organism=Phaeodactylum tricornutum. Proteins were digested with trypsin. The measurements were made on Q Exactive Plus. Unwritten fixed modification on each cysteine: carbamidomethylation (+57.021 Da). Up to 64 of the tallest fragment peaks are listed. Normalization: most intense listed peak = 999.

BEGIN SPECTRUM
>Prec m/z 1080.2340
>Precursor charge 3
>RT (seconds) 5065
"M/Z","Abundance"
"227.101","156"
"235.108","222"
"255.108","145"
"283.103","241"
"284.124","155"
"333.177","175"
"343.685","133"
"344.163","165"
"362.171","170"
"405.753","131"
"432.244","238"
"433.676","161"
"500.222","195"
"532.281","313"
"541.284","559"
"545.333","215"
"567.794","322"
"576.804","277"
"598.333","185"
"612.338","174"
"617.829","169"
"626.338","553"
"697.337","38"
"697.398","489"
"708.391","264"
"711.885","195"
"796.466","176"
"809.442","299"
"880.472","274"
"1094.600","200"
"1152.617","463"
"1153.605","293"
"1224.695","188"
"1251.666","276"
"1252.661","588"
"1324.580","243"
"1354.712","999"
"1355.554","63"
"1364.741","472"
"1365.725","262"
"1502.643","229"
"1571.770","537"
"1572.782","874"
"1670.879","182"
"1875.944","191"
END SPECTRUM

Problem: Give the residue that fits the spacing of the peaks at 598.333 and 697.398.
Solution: A difference of 99.065 is observed; it matches valine (V), residue mass 99.068.

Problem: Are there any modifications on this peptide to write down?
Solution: Modifications to report: none.

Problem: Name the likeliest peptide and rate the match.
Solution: ALRQEVGPETAVLGFVGCPYTLATYIVEGK, secure

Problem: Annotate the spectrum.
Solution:
| m/z | ion |
|---|---|
| 227.101 | int. PE |
| 284.124 | int. GPE |
| 333.177 | y3 |
| 344.163 | int. PYT-H2O |
| 362.171 | int. PYT |
| 432.244 | y4 |
| 532.281 | b10-H2O 2+ |
| 541.284 | b10 2+ |
| 545.333 | y5 |
| 567.794 | b11-H2O 2+ |
| 576.804 | b11 2+ |
| 598.333 | b5 |
| 617.829 | b12-NH3 2+ |
| 626.338 | b12 2+ |
| 697.398 | b6 |
| 708.391 | y6 |
| 809.442 | y7 |
| 880.472 | y8 |
| 1094.600 | y10 |
| 1152.617 | b11 |
| 1251.666 | b12 |
| 1354.712 | y12 |
| 1364.741 | b13 |
| 1571.770 | y14 |
| 1572.782 | y14 13C |
| 1670.879 | y15 |